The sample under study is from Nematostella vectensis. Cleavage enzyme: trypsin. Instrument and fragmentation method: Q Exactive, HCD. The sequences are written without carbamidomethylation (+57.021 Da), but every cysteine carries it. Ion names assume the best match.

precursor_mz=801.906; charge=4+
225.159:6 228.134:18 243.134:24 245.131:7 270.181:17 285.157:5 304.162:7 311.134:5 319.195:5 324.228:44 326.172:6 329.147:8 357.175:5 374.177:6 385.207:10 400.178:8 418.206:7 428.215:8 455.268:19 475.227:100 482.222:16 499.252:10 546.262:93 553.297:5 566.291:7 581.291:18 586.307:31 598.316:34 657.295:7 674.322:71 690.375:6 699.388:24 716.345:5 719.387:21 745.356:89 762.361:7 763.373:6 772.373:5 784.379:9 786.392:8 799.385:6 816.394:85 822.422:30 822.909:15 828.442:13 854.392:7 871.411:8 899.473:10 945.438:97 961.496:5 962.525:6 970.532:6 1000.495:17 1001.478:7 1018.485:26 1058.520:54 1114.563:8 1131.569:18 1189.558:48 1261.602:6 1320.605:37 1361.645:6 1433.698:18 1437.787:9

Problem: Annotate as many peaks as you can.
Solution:
| m/z | ion |
|---|---|
| 304.162 | y2 +ER |
| 418.206 | y3 +N |
| 475.227 | y4 +G |
| 546.262 | y5 +A |
| 674.322 | y6 +Q |
| 745.356 | y7 +A |
| 816.394 | y8 +A |
| 945.438 | y9 +E |
| 1058.520 | y10 +I |
| 1189.558 | y11 +M |
| 1320.605 | y12 +M |
| 1433.698 | y13 +L |
| 822.422 | y15²⁺ +PL |
| 270.181 | b3 +AVV |
| 385.207 | b4 +D |
| 499.252 | b5 +N |
| 598.316 | b6 +V |
| 784.379 | b8 +AD |
| 871.411 | b9 +S |
| 1018.485 | b10 +F |
| 1131.569 | b11 +L |
| 1361.645 | b13 +ET |
| 657.295 | y6-NH3 |
| 329.147 | y6-NH3²⁺ |
| 799.385 | y8-NH3 |
| 482.222 | b5-NH3 |
| 581.291 | b6-NH3 |
| 854.392 | b9-NH3 |
| 243.134 | int(LE) |
| 245.131 | int(LM) |
| 285.157 | int(NVA) |
| 324.228 | int(LPL) |
| 374.177 | int(MIE) |
| 428.215 | int(VVDN) |
| 455.268 | int(PLLM) |
| 586.307 | int(PLLMM) |

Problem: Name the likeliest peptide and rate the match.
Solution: AVVDNVADSFLETSLPLLMMIEAAQAGNER (0.99)

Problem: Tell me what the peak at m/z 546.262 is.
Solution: Ion y5 is the peak at m/z 546.262: the last 5 residues (AGNER), charge 1+.